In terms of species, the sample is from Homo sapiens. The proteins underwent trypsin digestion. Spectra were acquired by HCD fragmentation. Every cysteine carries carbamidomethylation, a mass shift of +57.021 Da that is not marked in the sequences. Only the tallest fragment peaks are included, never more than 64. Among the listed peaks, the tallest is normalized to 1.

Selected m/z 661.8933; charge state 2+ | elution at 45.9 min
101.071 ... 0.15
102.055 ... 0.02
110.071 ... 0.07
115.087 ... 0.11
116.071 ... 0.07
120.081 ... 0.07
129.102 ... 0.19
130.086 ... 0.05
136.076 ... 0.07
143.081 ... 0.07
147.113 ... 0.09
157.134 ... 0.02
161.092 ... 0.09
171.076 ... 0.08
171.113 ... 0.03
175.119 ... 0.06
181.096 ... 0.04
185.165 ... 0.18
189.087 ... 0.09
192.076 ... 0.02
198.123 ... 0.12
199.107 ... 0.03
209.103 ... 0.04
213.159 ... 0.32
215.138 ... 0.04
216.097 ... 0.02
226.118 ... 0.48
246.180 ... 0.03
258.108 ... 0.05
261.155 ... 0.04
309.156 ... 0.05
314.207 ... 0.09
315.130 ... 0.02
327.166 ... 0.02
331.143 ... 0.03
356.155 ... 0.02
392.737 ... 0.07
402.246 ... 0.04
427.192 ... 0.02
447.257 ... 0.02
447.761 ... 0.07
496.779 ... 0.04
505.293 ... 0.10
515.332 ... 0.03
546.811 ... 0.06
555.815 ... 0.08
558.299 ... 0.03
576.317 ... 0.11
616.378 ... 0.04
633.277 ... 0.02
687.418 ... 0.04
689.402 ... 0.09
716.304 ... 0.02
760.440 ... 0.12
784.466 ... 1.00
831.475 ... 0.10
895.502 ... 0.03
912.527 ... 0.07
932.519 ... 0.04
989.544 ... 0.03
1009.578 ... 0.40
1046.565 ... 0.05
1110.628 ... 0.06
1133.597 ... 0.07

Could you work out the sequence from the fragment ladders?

The precursor ion (m/z 661.8933, charge 2+) has a neutral mass of 1321.772 Da.

The y-ion series, read from the C-terminus, with a start of 19.018 (water plus a proton):
y1 175.119: +156.101 = R
y3 402.246: +227.127 = possibly A + R, or L/I + N, or Q + V
y4 515.332: +113.086 = L/I
y5 616.378: +101.046 = T
y6 687.418: +71.040 = A
y7 784.466: +97.048 = P
y8 912.527: +128.061 = Q
y9 1009.578: +97.051 = P
y10 1110.628: +101.050 = T
MH+ minus the last y ion: 212.15 = possibly L/I + V

b series read N-terminus first; origin at a proton (1.007):
b2 213.159: +212.152 = possibly L/I + V
b3 314.207: +101.048 = T

These steps get as far as {212.152}TPQPATL{227.127}R, leaving the gaps open. Mass does not tell L from I, so L stands for either.

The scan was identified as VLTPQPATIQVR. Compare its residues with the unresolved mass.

- VL: calculated 212.152, observed 212.152
- QV: calculated 227.127, observed 227.127
Its calculated mass is 1321.772 Da, and the precursor gives 1321.772.

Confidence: 99%
Annotation:
175.119 y1
402.246 y3
515.332 y4
616.378 y5
687.418 y6
784.466 y7
392.737 y7^2
912.527 y8
1009.578 y9
505.293 y9^2
1110.628 y10
555.815 y10^2
213.159 b2
314.207 b3
895.502 y8-NH3
447.761 y8-H2O^2
496.779 y9-NH3^2
546.811 y10-H2O^2
689.402 b7-H2O
185.165 a2
171.113 internal TP-CO
181.096 internal TP-H2O
198.123 internal PQ-CO
199.107 internal TP
215.138 internal LT
226.118 internal PQ
309.156 internal TPQ-H2O
327.166 internal TPQ
101.071 imm. Q